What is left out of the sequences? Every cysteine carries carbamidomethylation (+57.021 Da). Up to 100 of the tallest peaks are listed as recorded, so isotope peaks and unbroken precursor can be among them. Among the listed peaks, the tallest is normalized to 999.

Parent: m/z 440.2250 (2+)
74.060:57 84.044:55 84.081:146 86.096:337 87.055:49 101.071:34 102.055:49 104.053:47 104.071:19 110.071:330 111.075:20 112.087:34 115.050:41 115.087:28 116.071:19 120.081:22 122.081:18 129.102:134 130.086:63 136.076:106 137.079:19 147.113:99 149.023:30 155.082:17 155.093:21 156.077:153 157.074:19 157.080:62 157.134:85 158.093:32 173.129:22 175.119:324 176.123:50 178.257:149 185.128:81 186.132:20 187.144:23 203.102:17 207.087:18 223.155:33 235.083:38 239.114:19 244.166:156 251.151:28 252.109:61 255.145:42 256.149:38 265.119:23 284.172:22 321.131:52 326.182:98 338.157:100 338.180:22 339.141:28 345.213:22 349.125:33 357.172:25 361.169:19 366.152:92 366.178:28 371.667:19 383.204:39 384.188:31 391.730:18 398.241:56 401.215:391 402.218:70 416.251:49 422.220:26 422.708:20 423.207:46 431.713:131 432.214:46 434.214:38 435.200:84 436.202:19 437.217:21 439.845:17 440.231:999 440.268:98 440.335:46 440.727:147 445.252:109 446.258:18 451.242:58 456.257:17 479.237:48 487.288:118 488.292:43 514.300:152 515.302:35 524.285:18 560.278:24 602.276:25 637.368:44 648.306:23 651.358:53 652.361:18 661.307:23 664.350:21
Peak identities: {"175.119": "y1 +R", "401.215": "y3 +PE", "514.300": "y4 +I", "651.358": "y5 +H", "326.182": "y5^2", "383.204": "y6^2 +N", "115.050": "b2 +GG", "366.152": "b4 +NH", "479.237": "b5 +I", "158.093": "y1-17", "384.188": "y3-17", "349.125": "b4-17", "87.055": "a2", "338.157": "a4", "451.242": "a5", "431.713": "precursor-17^2", "84.044": "immonium E-18", "86.096": "immonium L/I", "102.055": "immonium E", "110.071": "immonium H", "112.087": "immonium R-17", "111.075": "immonium H iso1", "176.123": "y1 iso1", "402.218": "y3 iso1", "432.214": "precursor-17^2 iso1", "515.302": "y4 iso1", "652.361": "y5 iso1"}
Candidates, best first:
- GGNHIPER | confident
Monoisotopic mass: 878.4359 Da
Precursor mass error: -0.5 ppm
Share of listed intensity explained: 38%
Cleavages seen: 5 of 7
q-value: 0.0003
Protein's organism: Homo sapiens

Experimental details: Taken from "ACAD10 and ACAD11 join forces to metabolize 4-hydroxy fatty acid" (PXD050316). The biological source of the sample is Homo sapiens. The sample: material: cell lysate affinity pull-down; extract: anti-HA pull-down. Enzymatic digestion was performed using trypsin. Instrument = Orbitrap Fusion Lumos; fragmentation = HCD.